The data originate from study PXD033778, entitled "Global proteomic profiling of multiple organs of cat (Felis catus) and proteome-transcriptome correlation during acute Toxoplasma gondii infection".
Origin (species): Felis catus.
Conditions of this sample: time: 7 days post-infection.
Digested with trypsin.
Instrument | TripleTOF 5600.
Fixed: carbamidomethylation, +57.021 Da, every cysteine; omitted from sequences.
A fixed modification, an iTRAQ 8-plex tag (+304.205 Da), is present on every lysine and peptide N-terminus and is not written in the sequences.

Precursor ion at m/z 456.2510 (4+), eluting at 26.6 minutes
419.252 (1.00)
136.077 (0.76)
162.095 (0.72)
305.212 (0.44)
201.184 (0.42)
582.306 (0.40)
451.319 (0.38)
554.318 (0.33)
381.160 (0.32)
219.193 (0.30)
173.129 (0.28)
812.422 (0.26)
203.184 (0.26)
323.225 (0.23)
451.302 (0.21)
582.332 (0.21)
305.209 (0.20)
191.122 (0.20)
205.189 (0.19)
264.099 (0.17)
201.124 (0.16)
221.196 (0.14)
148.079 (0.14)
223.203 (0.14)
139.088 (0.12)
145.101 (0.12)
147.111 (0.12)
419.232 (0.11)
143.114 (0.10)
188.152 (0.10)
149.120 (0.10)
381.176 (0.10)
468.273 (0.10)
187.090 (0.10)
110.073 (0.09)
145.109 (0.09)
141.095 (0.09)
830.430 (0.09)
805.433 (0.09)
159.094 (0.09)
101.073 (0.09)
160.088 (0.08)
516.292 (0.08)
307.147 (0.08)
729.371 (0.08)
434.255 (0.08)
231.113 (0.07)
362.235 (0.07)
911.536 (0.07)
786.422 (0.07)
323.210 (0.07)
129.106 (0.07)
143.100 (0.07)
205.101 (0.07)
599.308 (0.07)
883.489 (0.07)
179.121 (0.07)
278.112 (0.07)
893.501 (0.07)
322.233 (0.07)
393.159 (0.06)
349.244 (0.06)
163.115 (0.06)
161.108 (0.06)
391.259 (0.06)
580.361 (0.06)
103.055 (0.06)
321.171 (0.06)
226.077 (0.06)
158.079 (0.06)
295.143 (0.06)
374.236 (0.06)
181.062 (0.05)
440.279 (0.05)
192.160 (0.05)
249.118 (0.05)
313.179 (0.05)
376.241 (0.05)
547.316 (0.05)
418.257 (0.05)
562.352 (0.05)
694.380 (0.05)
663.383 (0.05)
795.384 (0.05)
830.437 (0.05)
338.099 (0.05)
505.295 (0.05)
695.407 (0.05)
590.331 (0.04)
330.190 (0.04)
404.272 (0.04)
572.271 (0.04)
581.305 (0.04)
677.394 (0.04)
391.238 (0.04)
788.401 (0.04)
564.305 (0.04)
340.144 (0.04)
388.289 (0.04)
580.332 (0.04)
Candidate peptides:
1. NYFTVAQNEK 99%
Modified residues: only the fixed ones; Monoisotopic mass: 1820.9882 Da; Measured neutral mass: 1820.975 Da; Stretches of unproven order: Y2-F3, A6-N8
Peak annotations:
  136.077 Y immonium
  305.212 whole tag
  391.259 a1
  419.232 internal-FTVA
  419.252 b1
  451.319 y1
  547.316 y7(2+)
  562.352 y2-H2O
  564.305 b2-H2O
  580.361 y2
  805.433 y4-NH3
  812.422 b4-H2O
  830.437 b4
  893.501 y5